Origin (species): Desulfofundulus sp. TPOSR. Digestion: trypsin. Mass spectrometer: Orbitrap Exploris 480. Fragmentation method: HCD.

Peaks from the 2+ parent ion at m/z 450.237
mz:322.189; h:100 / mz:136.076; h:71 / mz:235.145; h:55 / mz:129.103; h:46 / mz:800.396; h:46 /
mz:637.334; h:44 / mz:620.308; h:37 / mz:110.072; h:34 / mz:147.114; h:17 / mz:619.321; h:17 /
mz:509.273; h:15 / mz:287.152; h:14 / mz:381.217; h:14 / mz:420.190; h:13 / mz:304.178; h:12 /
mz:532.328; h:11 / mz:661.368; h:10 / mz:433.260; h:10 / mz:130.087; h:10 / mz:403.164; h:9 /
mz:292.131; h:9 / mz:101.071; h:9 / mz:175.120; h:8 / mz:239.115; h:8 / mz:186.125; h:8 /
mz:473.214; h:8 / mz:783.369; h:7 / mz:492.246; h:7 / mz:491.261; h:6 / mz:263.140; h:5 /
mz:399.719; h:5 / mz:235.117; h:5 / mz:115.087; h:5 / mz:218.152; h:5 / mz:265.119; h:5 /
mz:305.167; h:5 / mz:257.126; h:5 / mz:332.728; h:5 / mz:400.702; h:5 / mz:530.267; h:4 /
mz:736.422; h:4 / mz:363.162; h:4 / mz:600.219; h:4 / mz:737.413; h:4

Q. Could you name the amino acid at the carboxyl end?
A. Lysine, written K.

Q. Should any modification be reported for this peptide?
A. The answer is no.

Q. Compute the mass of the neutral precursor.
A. Taking the proton mass 1.00728 off the m/z and then multiplying by 2 gives 898.459 Da.

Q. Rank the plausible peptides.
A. VYQQYAK (very high)

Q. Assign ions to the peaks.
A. 101.07: immonium Q, 129.10: y(1)-H2O, 130.09: y(1)-NH3, 136.08: immonium Y, 147.11: y(1), 218.15: y(2), 235.15: a(2), 257.13: int. QQ, 263.14: b(2), 292.13: int. YQ, 381.22: y(3), 400.70: y(6)²⁺, 420.19: int. YQQ, 491.26: y(4)-H2O, 492.25: y(4)-NH3, 509.27: y(4), 620.31: y(5)-NH3, 637.33: y(5), 783.37: y(6)-NH3, 800.40: y(6)

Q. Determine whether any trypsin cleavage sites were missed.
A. There are none.